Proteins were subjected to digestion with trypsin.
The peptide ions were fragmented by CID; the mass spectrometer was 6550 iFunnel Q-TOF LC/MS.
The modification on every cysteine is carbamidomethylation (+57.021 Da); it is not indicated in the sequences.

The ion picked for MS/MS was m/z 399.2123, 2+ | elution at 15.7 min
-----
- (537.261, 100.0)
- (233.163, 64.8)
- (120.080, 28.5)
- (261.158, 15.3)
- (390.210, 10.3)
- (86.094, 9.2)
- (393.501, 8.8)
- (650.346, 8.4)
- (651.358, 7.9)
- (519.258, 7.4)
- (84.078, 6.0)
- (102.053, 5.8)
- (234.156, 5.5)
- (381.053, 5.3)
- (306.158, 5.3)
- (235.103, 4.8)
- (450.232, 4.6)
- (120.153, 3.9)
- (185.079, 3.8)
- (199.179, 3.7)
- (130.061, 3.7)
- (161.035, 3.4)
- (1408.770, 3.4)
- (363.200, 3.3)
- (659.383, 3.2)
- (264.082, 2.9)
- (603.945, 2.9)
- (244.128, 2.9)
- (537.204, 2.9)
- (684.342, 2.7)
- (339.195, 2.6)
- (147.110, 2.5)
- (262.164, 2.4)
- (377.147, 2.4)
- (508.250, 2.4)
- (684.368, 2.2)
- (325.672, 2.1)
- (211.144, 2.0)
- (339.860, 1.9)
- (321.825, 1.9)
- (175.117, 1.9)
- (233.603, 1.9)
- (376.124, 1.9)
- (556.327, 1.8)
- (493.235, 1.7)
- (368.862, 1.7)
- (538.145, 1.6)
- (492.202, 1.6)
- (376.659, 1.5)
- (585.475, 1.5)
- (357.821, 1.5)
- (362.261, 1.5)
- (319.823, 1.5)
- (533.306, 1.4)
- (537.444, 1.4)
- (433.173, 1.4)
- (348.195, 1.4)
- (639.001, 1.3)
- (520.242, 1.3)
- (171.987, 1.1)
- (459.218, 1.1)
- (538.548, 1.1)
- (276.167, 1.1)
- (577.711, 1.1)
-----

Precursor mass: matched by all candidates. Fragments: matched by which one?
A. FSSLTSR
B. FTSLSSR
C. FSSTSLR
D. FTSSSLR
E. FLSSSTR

Chosen: E (FLSSSTR). Matching b and y ions: 5 for A, 3 for B, 4 for C, 3 for D and 9 for E.

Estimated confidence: very high, 99%
Peak assignments:
| m/z | ion |
|---|---|
| 86.094 | imm(L/I) |
| 120.080 | imm(F) |
| 175.117 | y1+ |
| 233.163 | a2+ |
| 261.158 | b2+ |
| 276.167 | y2+ |
| 325.672 | y6++ |
| 348.195 | b3+ |
| 363.200 | y3+ |
| 390.210 | prec-H2O++ |
| 450.232 | y4+ |
| 519.258 | y5-H2O+ |
| 520.242 | y5-NH3+ |
| 537.261 | y5+ |
| 650.346 | y6+ |